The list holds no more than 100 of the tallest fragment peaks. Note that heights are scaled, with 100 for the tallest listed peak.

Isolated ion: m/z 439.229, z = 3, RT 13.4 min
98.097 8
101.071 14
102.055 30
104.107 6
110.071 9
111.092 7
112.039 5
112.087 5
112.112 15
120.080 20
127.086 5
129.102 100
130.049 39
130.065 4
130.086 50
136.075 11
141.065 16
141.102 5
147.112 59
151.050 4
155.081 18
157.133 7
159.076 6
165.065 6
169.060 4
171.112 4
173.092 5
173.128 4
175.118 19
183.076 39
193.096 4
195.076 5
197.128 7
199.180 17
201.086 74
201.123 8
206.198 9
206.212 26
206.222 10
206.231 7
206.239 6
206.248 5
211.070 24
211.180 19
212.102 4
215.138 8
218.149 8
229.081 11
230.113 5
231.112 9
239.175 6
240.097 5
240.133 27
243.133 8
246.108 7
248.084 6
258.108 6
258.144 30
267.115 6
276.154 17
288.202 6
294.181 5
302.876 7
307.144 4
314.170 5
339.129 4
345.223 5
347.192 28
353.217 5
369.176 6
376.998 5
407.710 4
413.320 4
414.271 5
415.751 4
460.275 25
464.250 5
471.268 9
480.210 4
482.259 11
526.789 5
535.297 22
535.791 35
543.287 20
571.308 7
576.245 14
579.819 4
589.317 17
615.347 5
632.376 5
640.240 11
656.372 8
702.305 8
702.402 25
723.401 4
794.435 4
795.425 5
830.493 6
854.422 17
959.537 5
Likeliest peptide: [+42.0106]-DAQEKLELAEK
Probability: 0.80
Close rivals: none of these 0.20
Peak labels:
147.112 y1 +K
276.154 y2 +E
347.192 y3 +A
460.275 y4 +L
589.317 y5 +E
702.402 y6 +L
830.493 y7 +K
415.751 y7^2+
959.537 y8 +E
579.819 y10^2+ +AQ
229.081 b2 +[+42.0106]-DA
129.102 y1-18
130.086 y1-17
258.144 y2-18
571.308 y5-18
471.268 y8-18^2+
535.297 y9-18^2+
535.791 y9-17^2+
211.070 b2-18
339.129 b3-18
130.049 a1
201.086 a2
314.170 int ELA
101.071 immonium Q
102.055 immonium E

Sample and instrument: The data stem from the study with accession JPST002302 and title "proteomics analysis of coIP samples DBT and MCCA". Derived from Mus musculus. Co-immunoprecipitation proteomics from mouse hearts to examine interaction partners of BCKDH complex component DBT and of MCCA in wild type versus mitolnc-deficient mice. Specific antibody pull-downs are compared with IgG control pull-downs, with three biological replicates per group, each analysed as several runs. enzyme=trypsin. MS/MS on Q Exactive, fragmentation by HCD.